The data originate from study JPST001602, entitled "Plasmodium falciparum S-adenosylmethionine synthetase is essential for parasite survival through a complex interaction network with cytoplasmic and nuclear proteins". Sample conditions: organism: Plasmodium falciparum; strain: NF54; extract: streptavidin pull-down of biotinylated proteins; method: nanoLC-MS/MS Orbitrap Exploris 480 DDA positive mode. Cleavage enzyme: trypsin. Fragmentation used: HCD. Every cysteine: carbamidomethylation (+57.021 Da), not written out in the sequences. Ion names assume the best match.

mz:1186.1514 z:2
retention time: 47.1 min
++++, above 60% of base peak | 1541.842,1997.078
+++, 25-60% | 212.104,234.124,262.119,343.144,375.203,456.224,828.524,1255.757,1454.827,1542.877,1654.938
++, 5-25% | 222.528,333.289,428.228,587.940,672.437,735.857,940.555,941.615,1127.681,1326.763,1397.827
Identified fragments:
  672.437 y6
  828.524 y8 +GV
  941.615 y9 +I
  1127.681 y11 +AD
  1255.757 y12 +Q
  1326.763 y13 +A
  1397.827 y14 +A
  1454.827 y15 +G
  1541.842 y16 +S
  1654.938 y17 +I
  1997.078 y20 +PNM
  262.119 b2 +NF
  375.203 b3 +I
  234.124 a2
  212.104 int(PN)
  343.144 int(PNM)
  456.224 int(IPNM)
Suggested sequence: NFIPNMISGAAQADIGVLIISAR 99%
Mods: none | Elemental formula: C105H175N29O31S | Calculated mass: 2370.2730 Da | Explained intensity: 81% | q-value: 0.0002 | Precursor neutral mass: 2370.288 Da | Order not fixed by the main ion series: N1-F2, P4-M6, A13-D14, G16-V17, L18-R23